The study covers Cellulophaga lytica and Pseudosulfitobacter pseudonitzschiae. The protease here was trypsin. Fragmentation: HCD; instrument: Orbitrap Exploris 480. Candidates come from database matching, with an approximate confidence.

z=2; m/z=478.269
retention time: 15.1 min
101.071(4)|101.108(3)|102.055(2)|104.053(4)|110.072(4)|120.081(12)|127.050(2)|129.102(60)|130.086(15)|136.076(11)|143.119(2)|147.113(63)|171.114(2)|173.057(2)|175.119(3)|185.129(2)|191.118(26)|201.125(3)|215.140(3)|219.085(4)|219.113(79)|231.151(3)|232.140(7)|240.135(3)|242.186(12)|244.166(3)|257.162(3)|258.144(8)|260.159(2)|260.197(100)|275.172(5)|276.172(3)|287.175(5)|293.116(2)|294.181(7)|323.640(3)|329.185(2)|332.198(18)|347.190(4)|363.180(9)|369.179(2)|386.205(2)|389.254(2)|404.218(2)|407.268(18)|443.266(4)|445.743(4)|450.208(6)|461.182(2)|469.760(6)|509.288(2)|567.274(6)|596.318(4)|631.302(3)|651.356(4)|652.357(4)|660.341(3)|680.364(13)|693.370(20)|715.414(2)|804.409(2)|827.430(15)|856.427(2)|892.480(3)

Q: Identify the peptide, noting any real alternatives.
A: KFLYEQK, 99%

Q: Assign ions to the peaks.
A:
m/z 147.113: y1
m/z 275.172: y2
m/z 404.218: y3
m/z 567.274: y4
m/z 680.364: y5
m/z 827.430: y6
m/z 276.172: b2
m/z 389.254: b3
m/z 129.102: y1-H2O
m/z 130.086: y1-NH3
m/z 257.162: y2-H2O
m/z 258.144: y2-NH3
m/z 386.205: y3-H2O
m/z 101.108: a1
m/z 469.760: p-NH3 2+
m/z 101.071: Q immonium
m/z 102.055: E immonium
m/z 120.081: F immonium
m/z 136.076: Y immonium